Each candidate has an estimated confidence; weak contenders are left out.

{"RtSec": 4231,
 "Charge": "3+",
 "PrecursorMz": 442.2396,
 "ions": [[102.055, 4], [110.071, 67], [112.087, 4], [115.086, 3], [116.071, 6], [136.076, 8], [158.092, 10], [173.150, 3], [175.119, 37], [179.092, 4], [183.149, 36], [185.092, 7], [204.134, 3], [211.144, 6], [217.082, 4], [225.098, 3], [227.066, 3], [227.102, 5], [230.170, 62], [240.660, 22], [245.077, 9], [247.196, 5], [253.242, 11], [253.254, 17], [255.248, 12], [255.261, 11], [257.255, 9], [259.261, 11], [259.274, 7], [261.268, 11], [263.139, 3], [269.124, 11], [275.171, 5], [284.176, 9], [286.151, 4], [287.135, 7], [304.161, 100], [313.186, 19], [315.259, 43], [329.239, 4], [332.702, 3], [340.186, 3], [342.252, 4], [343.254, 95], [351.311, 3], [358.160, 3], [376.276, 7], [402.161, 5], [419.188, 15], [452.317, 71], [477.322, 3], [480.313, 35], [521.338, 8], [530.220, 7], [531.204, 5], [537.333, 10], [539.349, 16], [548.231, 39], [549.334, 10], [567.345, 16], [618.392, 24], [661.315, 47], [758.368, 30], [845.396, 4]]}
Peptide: (tmt)-LHSPIEDER
Estimated confidence: 99%
Elemental formula: C54[13C]4H94N15[15N]O19
Calculated mass: 1323.6986 Da
Mass error: -1.2 ppm
Matched intensity: 79%
From protein: Uncharacterized protein (MGAL_10B092275B, A0A8B6CLZ5)
Organism: Mytilus galloprovincialis
Precursor neutral mass: 1323.697 Da
Order taken from the database: none
Annotated peaks: 304.161 is y2; 343.254 is b1; 452.317 is a2; 110.071 is immonium H; 230.170 is tag ion; 661.315 is y5; 315.259 is a1; 548.231 is y4; 175.119 is y1; 183.149 is internal PI-CO; 480.313 is b2; 758.368 is y6; 240.660 is b2 2+; 567.345 is b3; 539.349 is a3; 419.188 is y3; 549.334 is b3-H2O; 158.092 is y1-NH3; 245.077 is internal ED; 284.176 is b3 2+; 185.092 is internal SP; 287.135 is y2-NH3; 530.220 is y4-H2O; 211.144 is internal PI; 275.171 is b3-H2O 2+; 531.204 is y4-NH3; 402.161 is y3-NH3; 286.151 is y2-H2O; 112.087 is immonium R-NH3; 102.055 is immonium E; 845.396 is y7; 217.082 is internal ED-CO; 332.702 is b4 2+; 340.186 is internal PIE; 227.066 is internal ED-H2O; 358.160 is internal IED; 225.098 is internal HS

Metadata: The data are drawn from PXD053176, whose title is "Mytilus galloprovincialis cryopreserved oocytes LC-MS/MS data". The specimen is from Mytilus galloprovincialis. Sample conditions: material: oocytes; multiplexed conditions: seawater control, DMSO 1.5 M, ethylene glycol 1.5 M, each cryoprotectant with flash freezing or monitored slow freezing; fraction: 1. The digest was prepared with trypsin. The measurements were made on LTQ Orbitrap Elite.